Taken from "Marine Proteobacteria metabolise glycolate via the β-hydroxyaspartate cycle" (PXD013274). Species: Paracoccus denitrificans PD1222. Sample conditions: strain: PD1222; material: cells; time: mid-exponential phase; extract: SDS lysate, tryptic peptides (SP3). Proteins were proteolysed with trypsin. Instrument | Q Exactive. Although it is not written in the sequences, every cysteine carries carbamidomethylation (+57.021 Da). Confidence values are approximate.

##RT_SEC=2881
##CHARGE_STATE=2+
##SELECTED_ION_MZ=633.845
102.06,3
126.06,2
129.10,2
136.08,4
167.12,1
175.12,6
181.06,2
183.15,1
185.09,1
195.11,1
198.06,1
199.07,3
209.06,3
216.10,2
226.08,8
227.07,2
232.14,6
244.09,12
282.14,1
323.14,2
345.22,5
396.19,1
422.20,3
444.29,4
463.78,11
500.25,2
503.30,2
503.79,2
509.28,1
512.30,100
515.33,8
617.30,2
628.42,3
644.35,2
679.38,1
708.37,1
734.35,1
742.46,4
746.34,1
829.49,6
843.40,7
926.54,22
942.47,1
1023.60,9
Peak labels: {"175.12": "y1", "232.14": "y2", "345.22": "y3", "444.29": "y4", "515.33": "y5", "628.42": "y6", "742.46": "y7", "829.49": "y8", "926.54": "y9", "463.78": "y9++", "1023.60": "y10", "512.30": "y10++", "244.09": "b2", "503.30": "y10-H2O++", "503.79": "y10-NH3++", "226.08": "b2-H2O", "227.07": "b2-NH3", "323.14": "b3-H2O", "734.35": "b7-H2O", "102.06": "a1", "216.10": "a2", "167.12": "internal-PP-CO", "185.09": "internal-PS", "195.11": "internal-PP", "282.14": "internal-PPS", "396.19": "internal-NPPS", "509.28": "internal-PPSNL"}
ID: ENPPSNLAVIGR, probability 0.99
Species: Paracoccus denitrificans; Measured neutral mass: 1265.675 Da; Order taken from the database: E1-N2